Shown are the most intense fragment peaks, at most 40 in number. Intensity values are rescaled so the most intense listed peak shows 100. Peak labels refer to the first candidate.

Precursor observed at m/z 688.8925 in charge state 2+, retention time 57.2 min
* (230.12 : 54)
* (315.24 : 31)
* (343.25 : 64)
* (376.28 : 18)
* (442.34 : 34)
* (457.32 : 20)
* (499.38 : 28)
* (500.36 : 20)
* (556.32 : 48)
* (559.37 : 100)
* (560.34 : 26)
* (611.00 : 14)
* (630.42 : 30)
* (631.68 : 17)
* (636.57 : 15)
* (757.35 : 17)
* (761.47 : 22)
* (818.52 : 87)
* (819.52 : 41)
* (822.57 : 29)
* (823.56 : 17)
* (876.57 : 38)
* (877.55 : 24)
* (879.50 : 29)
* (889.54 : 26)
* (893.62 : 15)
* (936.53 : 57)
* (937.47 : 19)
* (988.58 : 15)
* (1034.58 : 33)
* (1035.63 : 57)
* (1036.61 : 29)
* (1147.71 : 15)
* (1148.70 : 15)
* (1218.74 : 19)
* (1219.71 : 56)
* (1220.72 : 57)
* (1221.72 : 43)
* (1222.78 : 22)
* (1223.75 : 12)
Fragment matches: 818.52 (y7), 1034.58 (y9 +TD), 343.25 (b1 +(tmt)-L), 559.37 (b3 +TD), 630.42 (b4 +A), 761.47 (b5 +M), 889.54 (b6 +Q), 988.58 (b7 +V), 315.24 (a1), 560.34 (b3 isotope), 819.52 (y7 isotope)
Best hit: (tmt)-LTDAMQVTLR (secure, 99%)
Mods: a TMT 6/10/11-plex tag on the N-terminus
Chemical formula: C56[13C]4H106N15[15N]O18S
Theoretical neutral mass: 1375.7696 Da
Species: Pelagomonas calceolata
Residues the ladder does not order: T2-D3, T8-R10

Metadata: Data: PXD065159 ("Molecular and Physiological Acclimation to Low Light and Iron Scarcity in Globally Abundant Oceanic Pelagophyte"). organism=Pelagomonas calceolata. Recorded for this sample: strain: CCMP1756; material: cells; medium: Aquil synthetic seawater; mixed conditions: iron replete, deplete and resupply at high and low light, day and night, plus pooled reference; fraction: 4. Protein digestion was performed with trypsin. Precursors were fragmented using CID; instrument: LTQ Orbitrap Velos. Low-resolution MS/MS; allow 0.5 m/z on fragment masses.